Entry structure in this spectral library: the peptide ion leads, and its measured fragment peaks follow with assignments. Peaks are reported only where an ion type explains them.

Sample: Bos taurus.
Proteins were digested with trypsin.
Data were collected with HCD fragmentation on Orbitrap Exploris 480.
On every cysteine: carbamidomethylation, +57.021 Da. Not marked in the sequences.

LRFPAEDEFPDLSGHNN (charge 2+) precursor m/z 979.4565
110.0712:999 = immonium H
120.0807:278 = immonium F
247.1039:170 = y2+
253.1652:174 = b2-NH3+
270.1927:189 = b2+
298.1401:118 = internal PAE
384.1618:311 = y3+
417.2607:110 = b3+
441.1830:232 = y4+
528.2169:211 = y5+
641.3010:194 = y6+
714.3963:146 = b6+
829.4199:477 = b7+
836.3503:157 = y8-NH3+
853.3788:423 = y8+
856.4081:267 = b15++
913.4304:452 = b16++
958.4638:426 = b8+
970.4470:321 = precursor-H2O++
970.9426:712 = precursor-NH3++
1077.5408:254 = a9+
1105.5319:787 = b9+
1317.6118:920 = b11+
1430.6957:315 = b12+
1517.7318:235 = b13+
1546.7559:145 = a14+
1574.7490:719 = b14+
Match probability: 99%

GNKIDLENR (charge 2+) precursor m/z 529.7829
112.0866:29 = immonium R-NH3
155.0450:51 = b2-NH3+
158.0921:56 = y1-NH3+
172.0713:76 = b2+
175.1186:163 = y1+
272.1350:63 = y2-NH3+
282.1557:71 = b3-H2O+
283.1396:258 = b3-NH3+
289.1612:226 = y2+
300.1658:57 = b3+
395.2399:56 = b4-H2O+
396.2223:77 = b4-NH3+
413.2499:116 = b4+
418.2036:78 = y3+
435.7377:35 = y7-NH3++
444.2500:118 = y7++
521.2689:247 = precursor-NH3++
629.2886:60 = y5-NH3+
646.3147:999 = y5+
742.3737:33 = y6-NH3+
759.3986:800 = y6+
887.4927:116 = y7+
Match probability: 99%